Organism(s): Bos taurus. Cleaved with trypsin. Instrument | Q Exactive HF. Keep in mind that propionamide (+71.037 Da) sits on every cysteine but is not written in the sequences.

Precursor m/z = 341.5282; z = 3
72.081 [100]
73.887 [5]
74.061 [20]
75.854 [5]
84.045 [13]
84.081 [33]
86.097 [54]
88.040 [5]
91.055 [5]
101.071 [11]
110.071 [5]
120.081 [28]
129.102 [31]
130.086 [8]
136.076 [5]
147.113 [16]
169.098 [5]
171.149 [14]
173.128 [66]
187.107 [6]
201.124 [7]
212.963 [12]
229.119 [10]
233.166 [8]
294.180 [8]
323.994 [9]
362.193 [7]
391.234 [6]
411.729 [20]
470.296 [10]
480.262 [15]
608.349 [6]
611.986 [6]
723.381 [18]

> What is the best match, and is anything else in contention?
TVVDKWFK
Confidence: 99%
Next best: n/a

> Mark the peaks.
147.113 = y1 | 74.061 = y1^2 | 294.180 = y2 | 480.262 = y3 | 608.349 = y4 | 723.381 = y5 | 362.193 = y5^2 | 411.729 = y6^2 | 201.124 = b2 | 129.102 = y1-18 | 130.086 = y1-17 | 173.128 = a2 | 72.081 = V immonium | 84.081 = K-17 immonium | 88.040 = D immonium | 120.081 = F immonium

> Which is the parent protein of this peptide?
Cystathionine beta-synthase (CBS, A0A3Q1LSY7), residues 345 to 352.